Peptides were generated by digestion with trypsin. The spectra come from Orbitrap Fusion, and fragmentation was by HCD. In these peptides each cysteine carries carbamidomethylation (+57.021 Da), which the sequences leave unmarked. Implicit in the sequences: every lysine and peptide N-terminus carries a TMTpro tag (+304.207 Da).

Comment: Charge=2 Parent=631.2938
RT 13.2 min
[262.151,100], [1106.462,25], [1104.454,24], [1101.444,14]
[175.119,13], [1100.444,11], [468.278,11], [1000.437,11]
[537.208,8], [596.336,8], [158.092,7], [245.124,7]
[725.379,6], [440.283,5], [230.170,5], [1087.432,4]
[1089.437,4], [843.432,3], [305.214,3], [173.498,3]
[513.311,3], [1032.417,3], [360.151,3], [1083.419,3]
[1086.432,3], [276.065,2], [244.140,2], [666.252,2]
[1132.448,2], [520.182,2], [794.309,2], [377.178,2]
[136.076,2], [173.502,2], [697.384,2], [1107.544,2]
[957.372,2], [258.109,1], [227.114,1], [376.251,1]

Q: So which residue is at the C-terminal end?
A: Arginine, written R.

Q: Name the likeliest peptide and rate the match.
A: YQECDSR
Assignment confidence: almost certain, 99%
Alternative assignments: nothing close

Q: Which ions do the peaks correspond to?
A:
m/z 262.15: y2
m/z 175.12: y1
m/z 468.28: b1
m/z 1000.44: b5
m/z 537.21: y4
m/z 596.34: b2
m/z 158.09: y1-NH3
m/z 245.12: y2-NH3
m/z 725.38: b3
m/z 440.28: a1
m/z 305.21: intact tag
m/z 360.15: y3-NH3
m/z 276.07: int CD
m/z 244.14: y2-H2O
m/z 666.25: y5
m/z 520.18: y4-NH3
m/z 794.31: y6
m/z 377.18: y3
m/z 136.08: immonium Y
m/z 697.38: a3
m/z 258.11: int QE

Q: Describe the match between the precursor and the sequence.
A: We calculate m/z 631.2937, so the error is +0.1 ppm.

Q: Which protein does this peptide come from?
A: Glutamate receptor ionotropic, NMDA 1 (Grin1, P35439), residues 795 to 801.

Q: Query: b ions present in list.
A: b1, b2, b3 and b5.

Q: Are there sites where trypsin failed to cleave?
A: Missed cleavages: none.